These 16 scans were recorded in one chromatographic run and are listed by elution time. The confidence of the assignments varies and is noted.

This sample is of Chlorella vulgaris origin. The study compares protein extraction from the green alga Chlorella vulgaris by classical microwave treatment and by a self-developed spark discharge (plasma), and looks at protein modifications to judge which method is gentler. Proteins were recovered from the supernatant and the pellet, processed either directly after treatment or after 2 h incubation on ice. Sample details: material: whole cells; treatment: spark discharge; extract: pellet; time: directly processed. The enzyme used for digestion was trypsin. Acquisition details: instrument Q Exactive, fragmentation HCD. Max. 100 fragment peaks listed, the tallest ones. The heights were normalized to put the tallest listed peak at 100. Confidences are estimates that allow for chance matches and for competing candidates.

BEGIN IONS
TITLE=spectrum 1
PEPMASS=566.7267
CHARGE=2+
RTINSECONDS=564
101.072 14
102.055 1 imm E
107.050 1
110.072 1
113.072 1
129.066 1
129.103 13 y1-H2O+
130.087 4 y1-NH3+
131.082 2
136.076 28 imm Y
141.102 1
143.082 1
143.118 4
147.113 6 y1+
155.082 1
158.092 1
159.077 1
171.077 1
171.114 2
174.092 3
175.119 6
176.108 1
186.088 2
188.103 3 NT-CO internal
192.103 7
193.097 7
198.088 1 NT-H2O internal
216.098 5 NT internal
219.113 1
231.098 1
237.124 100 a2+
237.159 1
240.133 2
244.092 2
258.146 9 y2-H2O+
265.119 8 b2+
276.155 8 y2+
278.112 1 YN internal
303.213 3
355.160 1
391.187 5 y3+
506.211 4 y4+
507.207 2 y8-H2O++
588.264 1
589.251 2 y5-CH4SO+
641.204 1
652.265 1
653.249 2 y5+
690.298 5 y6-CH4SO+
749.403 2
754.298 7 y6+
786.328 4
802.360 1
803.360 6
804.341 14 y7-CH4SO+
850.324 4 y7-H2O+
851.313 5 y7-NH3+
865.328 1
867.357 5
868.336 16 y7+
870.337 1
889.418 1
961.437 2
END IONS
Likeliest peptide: TYNTM[Oxidation]N[Deamidated]DEK
Confidence: near certain

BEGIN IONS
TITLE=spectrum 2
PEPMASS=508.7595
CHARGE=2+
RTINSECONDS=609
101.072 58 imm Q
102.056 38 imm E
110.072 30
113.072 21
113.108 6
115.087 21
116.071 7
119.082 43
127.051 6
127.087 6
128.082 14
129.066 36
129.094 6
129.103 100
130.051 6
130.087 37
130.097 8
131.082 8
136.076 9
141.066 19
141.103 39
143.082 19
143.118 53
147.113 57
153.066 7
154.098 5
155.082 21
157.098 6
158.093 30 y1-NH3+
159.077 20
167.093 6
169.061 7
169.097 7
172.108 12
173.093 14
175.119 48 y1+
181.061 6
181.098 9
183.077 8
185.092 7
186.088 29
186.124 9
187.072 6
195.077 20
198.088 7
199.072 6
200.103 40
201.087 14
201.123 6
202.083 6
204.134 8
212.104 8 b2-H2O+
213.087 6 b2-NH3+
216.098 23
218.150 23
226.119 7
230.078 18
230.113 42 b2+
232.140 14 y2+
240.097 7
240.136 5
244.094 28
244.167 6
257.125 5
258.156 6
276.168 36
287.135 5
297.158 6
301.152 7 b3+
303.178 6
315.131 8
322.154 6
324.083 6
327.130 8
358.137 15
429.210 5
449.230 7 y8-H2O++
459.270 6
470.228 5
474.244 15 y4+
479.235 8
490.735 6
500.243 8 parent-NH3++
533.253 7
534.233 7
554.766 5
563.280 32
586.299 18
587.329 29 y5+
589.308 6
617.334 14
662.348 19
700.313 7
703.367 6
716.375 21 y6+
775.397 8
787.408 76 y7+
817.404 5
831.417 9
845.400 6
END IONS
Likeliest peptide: TQAELQNGR
Confidence: near certain

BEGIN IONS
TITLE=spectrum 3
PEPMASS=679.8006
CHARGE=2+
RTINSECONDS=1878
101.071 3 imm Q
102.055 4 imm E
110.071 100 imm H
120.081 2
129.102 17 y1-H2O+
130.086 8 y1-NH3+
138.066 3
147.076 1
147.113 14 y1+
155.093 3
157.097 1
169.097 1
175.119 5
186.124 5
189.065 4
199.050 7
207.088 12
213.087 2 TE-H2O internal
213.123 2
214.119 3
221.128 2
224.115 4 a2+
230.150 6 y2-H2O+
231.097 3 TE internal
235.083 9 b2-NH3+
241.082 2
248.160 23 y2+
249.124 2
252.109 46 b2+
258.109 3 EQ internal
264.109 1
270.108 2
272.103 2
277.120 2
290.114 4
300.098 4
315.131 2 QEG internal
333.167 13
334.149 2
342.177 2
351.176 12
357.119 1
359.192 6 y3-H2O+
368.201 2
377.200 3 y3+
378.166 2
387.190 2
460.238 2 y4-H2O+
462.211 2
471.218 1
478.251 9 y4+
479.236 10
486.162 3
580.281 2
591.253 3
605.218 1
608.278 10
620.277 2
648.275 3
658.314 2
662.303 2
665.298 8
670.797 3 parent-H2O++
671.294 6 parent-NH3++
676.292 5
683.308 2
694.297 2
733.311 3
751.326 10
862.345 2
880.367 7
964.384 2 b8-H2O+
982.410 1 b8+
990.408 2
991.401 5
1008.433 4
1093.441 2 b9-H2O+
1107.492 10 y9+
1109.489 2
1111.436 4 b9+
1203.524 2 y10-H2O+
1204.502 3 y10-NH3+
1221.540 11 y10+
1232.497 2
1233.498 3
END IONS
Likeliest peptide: HNEQEGWTETK
Confidence: likely

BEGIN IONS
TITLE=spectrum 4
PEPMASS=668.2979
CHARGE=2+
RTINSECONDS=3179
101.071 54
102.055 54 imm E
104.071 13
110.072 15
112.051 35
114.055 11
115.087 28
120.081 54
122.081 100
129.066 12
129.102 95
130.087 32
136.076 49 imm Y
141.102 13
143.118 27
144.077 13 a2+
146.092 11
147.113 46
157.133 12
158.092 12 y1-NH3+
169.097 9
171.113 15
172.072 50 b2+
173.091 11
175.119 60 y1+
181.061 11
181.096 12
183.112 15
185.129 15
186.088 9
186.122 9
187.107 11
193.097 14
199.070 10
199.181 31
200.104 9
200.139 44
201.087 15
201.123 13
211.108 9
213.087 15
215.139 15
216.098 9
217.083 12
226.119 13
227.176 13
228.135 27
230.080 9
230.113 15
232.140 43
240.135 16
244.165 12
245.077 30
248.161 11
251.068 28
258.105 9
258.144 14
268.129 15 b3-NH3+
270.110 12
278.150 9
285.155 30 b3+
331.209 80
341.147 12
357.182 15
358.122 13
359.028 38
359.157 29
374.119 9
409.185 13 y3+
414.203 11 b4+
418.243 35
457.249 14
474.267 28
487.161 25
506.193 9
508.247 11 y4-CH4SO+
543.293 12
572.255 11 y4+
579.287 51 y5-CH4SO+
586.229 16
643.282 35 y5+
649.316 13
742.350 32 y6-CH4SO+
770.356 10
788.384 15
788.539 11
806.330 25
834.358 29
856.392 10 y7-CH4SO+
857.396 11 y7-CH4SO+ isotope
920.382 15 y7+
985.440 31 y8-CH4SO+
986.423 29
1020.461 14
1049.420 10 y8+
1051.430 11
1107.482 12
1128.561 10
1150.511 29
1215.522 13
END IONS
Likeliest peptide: NGLENYAYSM[Oxidation]R selected as M+2
Confidence: very likely

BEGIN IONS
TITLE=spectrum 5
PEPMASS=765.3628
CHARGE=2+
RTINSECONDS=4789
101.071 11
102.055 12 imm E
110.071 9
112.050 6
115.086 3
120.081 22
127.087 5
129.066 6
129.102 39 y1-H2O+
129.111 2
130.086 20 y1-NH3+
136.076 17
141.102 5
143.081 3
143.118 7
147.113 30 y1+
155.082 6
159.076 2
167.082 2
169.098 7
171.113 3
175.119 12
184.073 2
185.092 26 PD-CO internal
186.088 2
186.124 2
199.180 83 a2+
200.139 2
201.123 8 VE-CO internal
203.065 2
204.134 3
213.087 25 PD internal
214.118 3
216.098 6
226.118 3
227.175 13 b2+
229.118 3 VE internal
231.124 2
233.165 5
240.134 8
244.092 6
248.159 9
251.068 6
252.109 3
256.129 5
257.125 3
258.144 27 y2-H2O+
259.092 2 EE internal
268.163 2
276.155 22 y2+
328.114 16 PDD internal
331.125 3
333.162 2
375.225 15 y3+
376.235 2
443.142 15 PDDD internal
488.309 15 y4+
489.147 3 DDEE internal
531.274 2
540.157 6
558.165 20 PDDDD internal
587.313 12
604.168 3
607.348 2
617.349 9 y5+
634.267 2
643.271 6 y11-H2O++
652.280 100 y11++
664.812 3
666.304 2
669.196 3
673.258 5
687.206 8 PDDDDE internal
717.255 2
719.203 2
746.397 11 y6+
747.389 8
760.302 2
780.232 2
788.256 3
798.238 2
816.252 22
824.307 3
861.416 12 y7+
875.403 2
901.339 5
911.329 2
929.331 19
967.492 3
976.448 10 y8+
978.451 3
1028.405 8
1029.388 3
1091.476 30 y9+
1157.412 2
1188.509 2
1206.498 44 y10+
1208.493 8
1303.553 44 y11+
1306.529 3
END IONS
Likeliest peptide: LIPDDDDEELVEK
Confidence: near certain

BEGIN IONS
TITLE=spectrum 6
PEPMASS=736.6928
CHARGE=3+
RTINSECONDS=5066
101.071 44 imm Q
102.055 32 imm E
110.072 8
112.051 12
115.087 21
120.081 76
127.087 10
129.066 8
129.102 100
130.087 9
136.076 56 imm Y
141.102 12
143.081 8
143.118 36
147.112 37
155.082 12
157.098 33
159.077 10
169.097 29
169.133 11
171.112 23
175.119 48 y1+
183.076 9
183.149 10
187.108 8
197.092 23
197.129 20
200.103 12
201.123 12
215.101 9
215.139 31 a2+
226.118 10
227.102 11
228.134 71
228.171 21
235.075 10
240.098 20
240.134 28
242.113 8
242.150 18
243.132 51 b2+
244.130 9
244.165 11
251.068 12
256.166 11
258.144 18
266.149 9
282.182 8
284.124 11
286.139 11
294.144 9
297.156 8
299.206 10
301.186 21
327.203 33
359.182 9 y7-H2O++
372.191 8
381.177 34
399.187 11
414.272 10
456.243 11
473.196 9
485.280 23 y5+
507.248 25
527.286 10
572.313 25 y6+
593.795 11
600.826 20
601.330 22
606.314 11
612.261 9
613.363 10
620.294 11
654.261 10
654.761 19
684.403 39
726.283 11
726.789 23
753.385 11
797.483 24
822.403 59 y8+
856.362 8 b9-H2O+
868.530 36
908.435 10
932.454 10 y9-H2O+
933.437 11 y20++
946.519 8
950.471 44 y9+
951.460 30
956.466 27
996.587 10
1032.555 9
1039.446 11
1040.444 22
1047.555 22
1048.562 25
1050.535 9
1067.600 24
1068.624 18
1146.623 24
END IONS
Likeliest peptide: LEVASDDGSAAAAVQSYSGPGVR selected as M+1
Confidence: very likely

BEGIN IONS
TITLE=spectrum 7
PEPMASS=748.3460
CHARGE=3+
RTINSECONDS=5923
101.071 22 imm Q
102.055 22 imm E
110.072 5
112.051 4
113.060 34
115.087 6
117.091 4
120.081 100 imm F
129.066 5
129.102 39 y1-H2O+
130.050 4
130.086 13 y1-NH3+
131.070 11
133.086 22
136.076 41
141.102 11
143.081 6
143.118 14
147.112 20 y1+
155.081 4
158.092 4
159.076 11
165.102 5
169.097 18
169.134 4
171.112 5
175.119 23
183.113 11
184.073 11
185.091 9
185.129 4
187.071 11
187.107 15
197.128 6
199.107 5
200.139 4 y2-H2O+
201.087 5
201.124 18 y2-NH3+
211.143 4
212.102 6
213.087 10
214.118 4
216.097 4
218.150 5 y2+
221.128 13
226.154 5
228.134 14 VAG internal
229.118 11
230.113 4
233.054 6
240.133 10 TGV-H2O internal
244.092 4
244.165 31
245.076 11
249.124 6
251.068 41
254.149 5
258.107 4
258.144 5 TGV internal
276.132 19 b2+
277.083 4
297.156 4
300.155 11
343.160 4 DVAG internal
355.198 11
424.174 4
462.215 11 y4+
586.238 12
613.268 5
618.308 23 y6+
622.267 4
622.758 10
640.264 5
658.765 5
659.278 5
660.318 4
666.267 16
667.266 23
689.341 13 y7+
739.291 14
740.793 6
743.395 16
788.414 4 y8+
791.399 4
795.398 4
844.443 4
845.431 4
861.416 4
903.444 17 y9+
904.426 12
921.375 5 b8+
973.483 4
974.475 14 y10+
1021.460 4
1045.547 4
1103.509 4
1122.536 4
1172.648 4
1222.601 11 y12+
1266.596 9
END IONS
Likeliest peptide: FQM[Oxidation]EPNTGVTFADVAGVDEAK selected as M+1
Confidence: likely
Competing matches: FQM[Oxidation]EPN[Deamidated]TGVTFADVAGVDEAK [long shot]
The extra dalton could be deamidation or an isotope peak.

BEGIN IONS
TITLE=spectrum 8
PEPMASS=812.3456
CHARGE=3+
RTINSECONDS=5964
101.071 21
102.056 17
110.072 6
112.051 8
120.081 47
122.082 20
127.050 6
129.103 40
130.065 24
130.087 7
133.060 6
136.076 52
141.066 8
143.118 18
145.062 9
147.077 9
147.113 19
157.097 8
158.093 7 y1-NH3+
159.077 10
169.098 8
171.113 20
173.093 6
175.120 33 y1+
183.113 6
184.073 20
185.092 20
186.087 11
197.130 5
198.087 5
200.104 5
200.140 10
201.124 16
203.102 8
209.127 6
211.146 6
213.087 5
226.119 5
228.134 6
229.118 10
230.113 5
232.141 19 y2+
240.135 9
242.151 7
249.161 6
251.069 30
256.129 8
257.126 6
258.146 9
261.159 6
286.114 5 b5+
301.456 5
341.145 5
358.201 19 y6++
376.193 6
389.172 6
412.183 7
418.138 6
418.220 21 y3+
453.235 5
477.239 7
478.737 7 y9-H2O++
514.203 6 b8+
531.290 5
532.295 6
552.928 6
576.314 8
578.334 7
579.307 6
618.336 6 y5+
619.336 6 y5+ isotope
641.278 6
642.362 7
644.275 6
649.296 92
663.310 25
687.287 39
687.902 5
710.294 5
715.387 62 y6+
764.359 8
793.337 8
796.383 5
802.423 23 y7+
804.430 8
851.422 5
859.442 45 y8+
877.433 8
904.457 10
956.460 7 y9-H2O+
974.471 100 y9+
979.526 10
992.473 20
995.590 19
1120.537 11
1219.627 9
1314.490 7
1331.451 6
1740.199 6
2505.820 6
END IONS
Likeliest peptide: GGGGGGGNNGGSSSDGDGLN[Deamidated]GSPSLWGR selected as M+1
Confidence: very likely

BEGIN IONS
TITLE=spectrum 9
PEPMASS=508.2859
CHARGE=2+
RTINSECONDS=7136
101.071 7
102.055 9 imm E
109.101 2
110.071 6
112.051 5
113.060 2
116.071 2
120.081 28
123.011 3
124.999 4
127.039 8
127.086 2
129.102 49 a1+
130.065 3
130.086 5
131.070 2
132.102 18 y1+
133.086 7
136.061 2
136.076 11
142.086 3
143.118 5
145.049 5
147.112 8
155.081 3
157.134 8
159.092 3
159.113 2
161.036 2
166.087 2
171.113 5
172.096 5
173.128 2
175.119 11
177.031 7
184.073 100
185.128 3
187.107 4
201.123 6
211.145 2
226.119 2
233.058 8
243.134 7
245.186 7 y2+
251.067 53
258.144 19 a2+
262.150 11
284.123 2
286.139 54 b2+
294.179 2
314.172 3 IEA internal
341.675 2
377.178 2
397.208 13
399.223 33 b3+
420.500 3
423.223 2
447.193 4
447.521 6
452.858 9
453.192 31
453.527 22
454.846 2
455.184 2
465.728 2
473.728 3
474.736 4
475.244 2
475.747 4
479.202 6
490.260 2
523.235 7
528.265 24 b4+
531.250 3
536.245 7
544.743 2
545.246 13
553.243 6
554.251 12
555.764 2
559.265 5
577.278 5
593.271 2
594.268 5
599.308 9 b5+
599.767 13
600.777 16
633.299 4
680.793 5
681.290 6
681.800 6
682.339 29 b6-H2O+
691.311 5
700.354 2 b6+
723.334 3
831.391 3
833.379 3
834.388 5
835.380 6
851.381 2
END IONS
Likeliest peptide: [Carbamidomethyl]-VEIEATALL
Confidence: likely

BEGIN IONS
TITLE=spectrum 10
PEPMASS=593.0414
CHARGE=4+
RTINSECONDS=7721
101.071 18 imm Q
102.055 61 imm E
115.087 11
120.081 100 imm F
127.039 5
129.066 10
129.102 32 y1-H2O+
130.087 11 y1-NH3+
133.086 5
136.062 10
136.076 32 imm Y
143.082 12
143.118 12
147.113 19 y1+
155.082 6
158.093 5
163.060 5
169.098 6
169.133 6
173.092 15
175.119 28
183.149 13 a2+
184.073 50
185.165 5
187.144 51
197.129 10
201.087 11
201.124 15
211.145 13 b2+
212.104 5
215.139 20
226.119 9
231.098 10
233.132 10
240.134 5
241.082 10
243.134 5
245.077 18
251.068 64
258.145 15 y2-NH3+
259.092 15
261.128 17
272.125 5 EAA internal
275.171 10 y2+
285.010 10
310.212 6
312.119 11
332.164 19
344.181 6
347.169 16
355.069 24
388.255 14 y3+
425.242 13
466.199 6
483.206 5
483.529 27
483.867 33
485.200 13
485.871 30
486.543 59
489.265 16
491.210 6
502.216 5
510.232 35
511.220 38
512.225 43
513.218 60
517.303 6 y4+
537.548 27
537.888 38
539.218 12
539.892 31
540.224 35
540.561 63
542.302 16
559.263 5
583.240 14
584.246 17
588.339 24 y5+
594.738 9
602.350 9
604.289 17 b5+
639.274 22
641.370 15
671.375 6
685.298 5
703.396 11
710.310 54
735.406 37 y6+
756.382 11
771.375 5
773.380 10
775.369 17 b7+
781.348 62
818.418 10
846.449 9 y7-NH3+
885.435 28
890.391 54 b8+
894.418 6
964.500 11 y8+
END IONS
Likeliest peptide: LPTYEGNDIEEAATQFAELQK selected as M+2
Confidence: near certain

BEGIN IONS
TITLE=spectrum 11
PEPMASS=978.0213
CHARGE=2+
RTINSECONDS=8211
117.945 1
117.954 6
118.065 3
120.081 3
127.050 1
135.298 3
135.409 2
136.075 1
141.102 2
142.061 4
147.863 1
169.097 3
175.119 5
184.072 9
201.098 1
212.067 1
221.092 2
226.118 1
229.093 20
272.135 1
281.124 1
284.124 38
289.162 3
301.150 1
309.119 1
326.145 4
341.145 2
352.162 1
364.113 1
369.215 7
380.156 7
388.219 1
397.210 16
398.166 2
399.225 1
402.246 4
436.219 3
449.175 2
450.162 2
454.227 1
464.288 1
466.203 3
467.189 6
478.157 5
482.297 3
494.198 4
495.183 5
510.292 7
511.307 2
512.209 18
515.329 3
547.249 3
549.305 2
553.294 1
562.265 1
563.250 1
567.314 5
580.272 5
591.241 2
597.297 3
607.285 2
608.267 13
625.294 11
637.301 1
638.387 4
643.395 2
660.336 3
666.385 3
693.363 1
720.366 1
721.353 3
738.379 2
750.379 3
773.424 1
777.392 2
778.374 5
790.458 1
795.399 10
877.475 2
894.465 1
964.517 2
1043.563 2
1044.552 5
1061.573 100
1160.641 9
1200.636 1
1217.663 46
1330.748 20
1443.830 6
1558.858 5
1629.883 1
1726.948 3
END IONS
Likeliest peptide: no peptide assigned

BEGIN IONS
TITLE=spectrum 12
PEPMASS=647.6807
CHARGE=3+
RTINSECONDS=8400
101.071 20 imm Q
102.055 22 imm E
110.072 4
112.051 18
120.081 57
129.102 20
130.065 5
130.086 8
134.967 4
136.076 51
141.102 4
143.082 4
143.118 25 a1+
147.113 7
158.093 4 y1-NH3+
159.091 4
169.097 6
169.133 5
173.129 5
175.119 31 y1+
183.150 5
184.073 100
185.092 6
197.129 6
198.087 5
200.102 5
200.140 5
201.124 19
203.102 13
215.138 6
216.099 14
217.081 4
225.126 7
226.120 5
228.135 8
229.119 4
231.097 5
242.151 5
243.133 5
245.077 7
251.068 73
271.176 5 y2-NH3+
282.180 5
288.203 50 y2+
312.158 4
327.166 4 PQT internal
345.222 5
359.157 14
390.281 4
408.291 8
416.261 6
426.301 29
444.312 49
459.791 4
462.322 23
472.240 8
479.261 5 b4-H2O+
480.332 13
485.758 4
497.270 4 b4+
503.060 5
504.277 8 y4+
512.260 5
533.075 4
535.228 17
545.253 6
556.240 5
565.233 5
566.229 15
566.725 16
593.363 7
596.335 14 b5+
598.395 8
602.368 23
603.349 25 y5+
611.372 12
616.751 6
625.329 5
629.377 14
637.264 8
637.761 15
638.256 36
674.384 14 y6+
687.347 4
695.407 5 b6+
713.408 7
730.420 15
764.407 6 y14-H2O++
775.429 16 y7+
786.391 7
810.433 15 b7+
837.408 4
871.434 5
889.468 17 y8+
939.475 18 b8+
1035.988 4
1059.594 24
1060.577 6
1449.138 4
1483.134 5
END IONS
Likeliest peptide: [Carbamidomethyl]-LPQTVVDEINTAVTDLR
Confidence: likely

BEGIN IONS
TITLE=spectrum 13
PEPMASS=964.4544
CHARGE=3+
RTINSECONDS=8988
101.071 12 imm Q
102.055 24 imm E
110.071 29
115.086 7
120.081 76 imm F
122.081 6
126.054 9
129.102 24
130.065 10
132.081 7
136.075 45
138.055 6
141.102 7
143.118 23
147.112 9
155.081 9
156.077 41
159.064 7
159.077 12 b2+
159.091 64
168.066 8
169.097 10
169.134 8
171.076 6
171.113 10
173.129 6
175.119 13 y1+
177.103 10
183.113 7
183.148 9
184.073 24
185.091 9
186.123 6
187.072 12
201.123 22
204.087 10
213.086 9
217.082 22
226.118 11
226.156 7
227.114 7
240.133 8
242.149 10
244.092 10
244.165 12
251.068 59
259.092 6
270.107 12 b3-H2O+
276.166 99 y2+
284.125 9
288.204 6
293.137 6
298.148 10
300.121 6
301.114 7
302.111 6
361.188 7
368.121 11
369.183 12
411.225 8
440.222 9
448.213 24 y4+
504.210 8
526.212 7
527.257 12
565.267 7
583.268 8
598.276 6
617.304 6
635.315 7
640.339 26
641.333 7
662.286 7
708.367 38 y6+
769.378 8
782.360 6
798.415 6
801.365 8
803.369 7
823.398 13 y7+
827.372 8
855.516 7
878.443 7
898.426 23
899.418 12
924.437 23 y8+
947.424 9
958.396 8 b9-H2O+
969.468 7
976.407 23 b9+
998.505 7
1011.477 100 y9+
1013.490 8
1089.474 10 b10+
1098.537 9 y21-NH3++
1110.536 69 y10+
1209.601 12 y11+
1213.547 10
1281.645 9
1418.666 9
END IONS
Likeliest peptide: ASENEM[Oxidation]QGILGFTTDAVVSTDFIGDTR selected as M+1
Confidence: very likely

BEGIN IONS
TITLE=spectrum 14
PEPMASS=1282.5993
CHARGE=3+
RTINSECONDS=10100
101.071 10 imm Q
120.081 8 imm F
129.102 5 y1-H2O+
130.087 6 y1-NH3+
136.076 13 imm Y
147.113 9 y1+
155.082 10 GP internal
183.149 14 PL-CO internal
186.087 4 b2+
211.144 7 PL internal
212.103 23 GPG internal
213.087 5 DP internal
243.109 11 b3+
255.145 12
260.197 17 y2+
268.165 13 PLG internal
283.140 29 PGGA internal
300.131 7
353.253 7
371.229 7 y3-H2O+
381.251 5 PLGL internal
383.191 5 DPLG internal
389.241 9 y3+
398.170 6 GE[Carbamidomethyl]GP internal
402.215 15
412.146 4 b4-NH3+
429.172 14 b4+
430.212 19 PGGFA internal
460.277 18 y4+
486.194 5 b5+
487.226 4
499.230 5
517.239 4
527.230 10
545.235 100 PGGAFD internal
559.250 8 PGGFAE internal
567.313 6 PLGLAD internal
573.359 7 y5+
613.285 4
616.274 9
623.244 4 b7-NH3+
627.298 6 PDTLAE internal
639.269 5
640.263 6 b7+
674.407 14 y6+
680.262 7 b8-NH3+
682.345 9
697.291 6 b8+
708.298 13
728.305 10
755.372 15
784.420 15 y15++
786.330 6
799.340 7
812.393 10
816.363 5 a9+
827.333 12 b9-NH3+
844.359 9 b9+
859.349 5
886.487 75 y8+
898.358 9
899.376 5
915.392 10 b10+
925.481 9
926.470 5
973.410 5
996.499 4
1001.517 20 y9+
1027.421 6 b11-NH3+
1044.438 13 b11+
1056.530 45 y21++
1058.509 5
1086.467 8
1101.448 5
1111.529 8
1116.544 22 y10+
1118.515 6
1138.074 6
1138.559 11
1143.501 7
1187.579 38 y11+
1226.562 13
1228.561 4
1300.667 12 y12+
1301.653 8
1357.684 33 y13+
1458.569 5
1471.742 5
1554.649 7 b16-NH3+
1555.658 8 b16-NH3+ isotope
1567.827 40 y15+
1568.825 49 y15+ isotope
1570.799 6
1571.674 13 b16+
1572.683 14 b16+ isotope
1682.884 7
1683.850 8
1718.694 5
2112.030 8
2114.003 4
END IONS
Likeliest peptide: ANGE[Carbamidomethyl]GPGGFAEGQDNLYPGGAFDPLGLADDPDTLAELK
Confidence: long shot
Competing matches: [Carbamidomethyl]-ANGEGPGGFAEGQDNLYPGGAFDPLGLADDPDTLAELK [long shot]
The site of the modification is ambiguous.

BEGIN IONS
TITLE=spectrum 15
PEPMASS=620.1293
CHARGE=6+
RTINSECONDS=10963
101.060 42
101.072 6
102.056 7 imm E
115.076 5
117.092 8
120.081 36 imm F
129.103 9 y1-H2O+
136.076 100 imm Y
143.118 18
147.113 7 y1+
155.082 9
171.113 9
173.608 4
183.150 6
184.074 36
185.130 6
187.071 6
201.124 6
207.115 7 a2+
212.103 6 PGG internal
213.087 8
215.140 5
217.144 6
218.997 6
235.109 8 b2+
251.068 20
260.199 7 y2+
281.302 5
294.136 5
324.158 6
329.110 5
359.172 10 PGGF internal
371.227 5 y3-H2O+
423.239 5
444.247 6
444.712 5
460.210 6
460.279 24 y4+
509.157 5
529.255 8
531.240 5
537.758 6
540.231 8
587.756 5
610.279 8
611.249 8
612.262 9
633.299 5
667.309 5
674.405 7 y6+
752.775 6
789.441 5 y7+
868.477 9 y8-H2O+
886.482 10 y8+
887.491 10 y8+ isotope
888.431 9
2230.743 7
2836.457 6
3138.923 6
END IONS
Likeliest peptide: YAGEGPVETSGDSLYPGGFFDPLGLADDPDTLAELK selected as M+2
Confidence: toss-up

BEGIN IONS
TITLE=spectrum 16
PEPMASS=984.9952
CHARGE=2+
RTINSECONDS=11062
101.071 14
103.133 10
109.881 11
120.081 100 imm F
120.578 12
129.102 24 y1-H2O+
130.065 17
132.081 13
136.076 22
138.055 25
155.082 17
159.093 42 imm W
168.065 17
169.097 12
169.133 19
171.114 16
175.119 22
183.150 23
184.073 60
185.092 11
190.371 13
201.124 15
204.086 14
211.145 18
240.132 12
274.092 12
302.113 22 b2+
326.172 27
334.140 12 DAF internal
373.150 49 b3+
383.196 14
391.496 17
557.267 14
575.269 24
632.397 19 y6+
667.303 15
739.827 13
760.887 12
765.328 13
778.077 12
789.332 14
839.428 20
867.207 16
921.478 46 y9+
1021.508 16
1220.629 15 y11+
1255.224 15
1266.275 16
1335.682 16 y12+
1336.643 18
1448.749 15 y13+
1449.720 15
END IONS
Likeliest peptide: WDAFLDWLSDSGLLTTK selected as M+1
Confidence: very likely